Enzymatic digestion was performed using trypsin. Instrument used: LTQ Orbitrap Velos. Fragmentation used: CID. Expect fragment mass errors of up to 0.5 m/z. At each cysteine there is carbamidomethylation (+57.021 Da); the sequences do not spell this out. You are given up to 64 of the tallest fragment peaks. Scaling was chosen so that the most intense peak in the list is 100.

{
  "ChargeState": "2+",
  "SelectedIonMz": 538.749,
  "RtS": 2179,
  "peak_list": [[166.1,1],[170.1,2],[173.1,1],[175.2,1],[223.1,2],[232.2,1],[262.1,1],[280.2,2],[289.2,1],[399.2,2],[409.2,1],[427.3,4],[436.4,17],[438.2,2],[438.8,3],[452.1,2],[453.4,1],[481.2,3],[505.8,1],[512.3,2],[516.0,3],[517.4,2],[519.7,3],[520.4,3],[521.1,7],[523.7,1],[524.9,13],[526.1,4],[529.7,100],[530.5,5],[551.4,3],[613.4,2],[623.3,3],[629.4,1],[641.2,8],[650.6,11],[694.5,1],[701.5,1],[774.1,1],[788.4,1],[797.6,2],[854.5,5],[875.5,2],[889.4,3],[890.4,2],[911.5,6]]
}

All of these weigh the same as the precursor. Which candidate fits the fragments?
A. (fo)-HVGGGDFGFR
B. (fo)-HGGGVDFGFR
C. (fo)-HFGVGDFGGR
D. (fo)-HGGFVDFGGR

The answer is D, (fo)-HGGFVDFGGR. Looking at matched b and y ions, we get 8 for A, 14 for B, 11 for C and 18 for D.

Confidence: good, 90%
Assignments:
- y2, 232.2
- b3, 280.2
- b4, 427.3
- y4, 436.4
- prec-H2O²⁺, 529.7
- y5, 551.4
- b6-H2O, 623.3
- b6, 641.2
- y6, 650.6
- y8, 854.5
- y9, 911.5